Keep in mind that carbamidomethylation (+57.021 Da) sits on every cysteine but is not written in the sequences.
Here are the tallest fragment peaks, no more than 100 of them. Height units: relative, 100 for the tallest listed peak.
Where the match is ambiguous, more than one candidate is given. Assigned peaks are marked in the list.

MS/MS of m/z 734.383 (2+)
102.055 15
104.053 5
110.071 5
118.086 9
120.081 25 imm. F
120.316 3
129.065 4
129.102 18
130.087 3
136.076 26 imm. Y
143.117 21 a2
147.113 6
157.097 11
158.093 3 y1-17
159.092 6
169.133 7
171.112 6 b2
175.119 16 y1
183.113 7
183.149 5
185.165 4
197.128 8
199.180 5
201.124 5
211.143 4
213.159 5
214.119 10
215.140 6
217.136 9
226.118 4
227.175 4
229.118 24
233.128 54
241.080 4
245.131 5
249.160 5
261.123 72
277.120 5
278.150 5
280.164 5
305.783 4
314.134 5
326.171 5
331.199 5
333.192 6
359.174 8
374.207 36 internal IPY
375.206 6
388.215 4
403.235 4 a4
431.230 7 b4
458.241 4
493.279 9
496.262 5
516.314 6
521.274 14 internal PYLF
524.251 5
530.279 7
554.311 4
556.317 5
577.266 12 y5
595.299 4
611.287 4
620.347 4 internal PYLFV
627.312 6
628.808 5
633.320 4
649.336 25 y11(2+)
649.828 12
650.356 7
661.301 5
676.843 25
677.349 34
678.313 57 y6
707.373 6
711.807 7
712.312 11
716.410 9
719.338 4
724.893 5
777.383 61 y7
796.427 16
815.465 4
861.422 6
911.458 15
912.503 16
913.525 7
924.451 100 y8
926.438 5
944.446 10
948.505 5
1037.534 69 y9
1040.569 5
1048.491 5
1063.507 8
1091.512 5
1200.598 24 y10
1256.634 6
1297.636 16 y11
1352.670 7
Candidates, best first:
1. GIPYLFVTNNSSR | 99%
Modifications: none | Chemical formula: C66H102N18O20 | Intensity explained: 43% | Protein: Acid sugar phosphatase (BATR1942_13970, A0ABM5M0N2) | Position in protein: 36-48 | Protein's organism: Bacillus atrophaeus | Precursor neutral mass: 1466.751 Da | Residues whose order the peaks leave open: G1-I2, N9-S12

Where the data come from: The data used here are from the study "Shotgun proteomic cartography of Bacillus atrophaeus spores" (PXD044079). The sample is from Bacillus atrophaeus ATCC 9372. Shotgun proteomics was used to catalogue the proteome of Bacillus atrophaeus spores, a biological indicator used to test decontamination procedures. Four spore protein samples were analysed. Recorded for this sample: strain: ATCC 9372; material: spores; extract: SDS-PAGE single band, trypsin digest. The peptides come from proteins digested with trypsin. Instrument: Q Exactive HF.